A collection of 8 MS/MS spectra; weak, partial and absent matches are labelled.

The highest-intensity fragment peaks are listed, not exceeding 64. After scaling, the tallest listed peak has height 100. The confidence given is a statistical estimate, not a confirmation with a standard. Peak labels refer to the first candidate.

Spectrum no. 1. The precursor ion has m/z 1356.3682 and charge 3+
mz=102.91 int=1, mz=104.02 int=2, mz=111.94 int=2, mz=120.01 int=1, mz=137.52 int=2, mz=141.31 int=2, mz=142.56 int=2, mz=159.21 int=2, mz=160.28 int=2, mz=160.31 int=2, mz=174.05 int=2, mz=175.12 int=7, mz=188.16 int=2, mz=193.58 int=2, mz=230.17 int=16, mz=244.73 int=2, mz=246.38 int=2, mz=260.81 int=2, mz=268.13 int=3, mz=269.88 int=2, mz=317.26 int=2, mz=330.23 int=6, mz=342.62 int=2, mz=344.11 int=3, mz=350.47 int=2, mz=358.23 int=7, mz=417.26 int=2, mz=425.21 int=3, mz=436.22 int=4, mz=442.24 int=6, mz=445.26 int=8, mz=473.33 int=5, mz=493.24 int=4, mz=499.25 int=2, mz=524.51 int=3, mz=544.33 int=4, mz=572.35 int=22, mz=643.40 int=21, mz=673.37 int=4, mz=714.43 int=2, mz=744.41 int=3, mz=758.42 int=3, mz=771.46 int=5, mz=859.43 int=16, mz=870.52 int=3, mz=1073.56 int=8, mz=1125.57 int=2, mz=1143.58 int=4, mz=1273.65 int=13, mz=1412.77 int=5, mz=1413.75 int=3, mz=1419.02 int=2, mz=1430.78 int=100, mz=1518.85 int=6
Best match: unknown

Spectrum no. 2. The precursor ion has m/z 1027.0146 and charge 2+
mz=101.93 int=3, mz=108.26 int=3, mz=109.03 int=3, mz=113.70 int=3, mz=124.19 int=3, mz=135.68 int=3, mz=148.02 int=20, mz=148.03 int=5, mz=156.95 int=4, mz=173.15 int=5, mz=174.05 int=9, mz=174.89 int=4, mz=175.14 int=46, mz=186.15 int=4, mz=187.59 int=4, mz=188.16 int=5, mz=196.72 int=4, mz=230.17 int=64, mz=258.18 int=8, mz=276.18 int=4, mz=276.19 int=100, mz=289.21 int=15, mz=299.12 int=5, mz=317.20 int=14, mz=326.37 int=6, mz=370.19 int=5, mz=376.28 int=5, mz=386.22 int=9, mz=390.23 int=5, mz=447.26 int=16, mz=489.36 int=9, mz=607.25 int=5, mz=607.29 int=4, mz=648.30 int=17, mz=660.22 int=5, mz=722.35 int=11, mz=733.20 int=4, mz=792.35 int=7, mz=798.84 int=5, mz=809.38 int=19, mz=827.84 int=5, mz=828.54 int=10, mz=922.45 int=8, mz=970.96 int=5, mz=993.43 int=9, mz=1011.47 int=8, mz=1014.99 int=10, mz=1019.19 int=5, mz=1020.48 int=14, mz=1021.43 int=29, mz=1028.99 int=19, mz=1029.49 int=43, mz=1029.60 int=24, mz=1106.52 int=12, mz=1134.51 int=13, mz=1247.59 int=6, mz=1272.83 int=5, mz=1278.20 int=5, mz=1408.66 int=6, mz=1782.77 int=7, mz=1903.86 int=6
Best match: no reliable match

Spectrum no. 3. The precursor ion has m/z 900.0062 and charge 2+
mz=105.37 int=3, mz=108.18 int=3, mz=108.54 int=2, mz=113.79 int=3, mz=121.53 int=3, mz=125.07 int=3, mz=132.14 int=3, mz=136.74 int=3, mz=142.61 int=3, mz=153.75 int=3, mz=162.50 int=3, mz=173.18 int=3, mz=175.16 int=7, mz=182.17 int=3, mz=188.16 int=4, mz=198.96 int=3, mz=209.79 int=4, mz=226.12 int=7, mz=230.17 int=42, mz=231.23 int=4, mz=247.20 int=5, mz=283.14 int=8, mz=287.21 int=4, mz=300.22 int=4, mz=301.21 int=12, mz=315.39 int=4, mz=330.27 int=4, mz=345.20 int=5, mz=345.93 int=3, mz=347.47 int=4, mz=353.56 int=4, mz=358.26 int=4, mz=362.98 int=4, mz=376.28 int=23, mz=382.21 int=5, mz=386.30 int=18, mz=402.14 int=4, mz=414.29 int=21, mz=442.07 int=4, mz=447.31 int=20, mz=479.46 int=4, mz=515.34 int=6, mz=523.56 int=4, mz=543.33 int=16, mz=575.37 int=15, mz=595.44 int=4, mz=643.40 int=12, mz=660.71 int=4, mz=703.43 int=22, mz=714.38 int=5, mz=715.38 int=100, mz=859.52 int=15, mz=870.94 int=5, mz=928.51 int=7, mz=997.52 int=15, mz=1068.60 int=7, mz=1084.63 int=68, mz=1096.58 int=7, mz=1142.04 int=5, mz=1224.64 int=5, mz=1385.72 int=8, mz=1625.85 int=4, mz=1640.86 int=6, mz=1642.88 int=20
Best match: no peptide assigned

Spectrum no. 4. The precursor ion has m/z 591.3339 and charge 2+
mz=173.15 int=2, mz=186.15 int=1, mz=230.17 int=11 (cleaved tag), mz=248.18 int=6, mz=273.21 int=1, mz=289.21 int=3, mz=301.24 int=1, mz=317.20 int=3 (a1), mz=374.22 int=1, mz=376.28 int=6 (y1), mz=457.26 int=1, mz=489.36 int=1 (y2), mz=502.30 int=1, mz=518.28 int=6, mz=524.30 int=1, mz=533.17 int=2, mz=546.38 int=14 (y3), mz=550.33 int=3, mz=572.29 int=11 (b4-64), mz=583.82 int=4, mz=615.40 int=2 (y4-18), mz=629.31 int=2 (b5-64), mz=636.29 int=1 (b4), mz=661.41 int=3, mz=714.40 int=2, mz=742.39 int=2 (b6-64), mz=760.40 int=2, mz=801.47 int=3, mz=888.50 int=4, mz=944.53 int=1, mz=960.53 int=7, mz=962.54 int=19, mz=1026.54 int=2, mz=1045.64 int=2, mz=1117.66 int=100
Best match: [+229.1629]-DM[+15.9949]GSGIK[+229.1629]
Certainty: possible
Alternatives: none

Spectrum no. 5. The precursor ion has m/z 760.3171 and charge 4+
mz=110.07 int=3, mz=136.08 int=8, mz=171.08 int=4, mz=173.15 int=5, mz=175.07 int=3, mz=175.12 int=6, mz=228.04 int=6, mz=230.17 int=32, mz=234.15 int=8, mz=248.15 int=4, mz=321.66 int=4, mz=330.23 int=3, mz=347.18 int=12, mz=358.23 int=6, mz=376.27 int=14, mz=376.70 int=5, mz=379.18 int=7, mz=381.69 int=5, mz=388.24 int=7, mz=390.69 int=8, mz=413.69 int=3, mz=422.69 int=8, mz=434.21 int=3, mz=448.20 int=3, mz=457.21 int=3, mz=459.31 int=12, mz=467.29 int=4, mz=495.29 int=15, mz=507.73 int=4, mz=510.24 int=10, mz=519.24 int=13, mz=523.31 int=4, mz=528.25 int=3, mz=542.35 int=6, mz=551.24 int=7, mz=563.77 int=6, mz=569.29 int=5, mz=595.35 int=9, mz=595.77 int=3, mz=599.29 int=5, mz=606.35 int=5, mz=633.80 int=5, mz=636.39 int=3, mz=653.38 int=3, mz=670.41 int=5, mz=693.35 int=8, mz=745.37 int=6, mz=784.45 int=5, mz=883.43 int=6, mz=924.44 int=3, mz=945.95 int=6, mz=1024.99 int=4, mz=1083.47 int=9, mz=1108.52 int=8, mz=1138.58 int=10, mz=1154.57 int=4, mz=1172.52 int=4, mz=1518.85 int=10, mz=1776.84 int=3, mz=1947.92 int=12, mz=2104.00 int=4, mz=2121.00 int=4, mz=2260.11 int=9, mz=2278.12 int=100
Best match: no reliable match

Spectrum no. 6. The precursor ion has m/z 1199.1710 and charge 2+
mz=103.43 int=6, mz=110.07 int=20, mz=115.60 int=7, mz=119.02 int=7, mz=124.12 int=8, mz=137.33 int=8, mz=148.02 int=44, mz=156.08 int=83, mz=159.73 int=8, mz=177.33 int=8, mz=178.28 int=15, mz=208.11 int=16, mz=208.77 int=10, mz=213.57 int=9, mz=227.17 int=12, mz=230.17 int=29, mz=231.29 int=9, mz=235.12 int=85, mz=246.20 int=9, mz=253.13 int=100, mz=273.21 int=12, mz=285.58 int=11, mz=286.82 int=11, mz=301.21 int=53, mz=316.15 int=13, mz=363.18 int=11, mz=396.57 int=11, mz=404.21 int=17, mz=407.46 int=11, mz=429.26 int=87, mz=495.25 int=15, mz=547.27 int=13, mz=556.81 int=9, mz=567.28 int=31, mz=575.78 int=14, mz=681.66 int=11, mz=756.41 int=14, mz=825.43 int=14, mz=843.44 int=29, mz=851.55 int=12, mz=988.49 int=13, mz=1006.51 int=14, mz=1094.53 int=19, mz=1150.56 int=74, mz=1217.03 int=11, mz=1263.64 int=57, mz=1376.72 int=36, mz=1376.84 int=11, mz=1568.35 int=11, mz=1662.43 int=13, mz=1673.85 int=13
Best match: unknown

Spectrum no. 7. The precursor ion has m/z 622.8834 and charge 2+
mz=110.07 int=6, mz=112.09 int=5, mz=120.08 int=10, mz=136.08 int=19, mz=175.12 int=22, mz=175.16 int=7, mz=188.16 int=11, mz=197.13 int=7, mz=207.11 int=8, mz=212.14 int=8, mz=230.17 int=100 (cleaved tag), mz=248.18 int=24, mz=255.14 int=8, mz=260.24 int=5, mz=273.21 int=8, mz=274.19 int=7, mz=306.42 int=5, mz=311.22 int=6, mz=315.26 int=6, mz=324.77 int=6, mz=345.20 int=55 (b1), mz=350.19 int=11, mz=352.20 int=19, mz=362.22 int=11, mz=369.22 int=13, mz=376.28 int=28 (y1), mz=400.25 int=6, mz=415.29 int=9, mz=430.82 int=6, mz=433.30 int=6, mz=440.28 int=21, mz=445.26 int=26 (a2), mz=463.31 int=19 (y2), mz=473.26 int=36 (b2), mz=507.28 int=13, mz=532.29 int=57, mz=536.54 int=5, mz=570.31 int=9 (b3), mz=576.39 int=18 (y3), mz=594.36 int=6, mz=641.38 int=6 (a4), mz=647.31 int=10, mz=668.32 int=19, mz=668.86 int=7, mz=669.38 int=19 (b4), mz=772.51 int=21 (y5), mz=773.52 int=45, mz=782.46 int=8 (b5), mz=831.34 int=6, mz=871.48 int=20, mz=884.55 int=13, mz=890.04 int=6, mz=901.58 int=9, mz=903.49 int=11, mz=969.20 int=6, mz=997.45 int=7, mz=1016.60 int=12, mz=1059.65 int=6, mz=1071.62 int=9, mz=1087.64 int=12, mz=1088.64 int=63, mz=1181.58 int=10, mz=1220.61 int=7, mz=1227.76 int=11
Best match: [+229.1629]-DQPVLSK[+229.1629]
Certainty: likely
Alternatives: none

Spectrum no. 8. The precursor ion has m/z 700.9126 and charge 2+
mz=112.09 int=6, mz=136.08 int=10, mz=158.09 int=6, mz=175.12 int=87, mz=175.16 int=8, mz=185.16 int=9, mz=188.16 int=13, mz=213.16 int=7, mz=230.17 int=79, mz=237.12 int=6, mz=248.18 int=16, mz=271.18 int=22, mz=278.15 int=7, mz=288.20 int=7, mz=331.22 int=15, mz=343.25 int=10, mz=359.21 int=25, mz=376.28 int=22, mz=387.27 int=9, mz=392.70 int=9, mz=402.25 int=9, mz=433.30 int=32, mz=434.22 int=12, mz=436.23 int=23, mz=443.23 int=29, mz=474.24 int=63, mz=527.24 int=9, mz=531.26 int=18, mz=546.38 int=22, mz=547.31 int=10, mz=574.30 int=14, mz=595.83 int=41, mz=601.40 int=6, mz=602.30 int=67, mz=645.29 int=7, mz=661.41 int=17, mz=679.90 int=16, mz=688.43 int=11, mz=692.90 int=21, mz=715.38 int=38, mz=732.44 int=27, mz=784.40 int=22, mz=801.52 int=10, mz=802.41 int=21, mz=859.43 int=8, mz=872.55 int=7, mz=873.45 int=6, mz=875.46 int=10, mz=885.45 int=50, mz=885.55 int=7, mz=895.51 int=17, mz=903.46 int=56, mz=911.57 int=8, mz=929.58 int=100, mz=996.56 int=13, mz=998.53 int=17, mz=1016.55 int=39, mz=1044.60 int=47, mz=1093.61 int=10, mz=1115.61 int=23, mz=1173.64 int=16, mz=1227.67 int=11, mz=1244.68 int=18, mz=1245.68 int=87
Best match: no confident match

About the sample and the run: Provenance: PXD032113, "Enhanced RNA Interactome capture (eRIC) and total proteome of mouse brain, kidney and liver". Derived from Mus musculus. Organ cryosections UV-crosslinked (254 nm) or not, lysed, poly(A) RNPs captured on LNA2.T beads and RNase-eluted; SP3 digestion, TMT10plex labelling, high-pH fractionation; nano-LC C18 on Orbitrap Fusion Lumos, positive DDA. The peptides come from proteins digested with trypsin. Acquisition instrument: Orbitrap Fusion Lumos.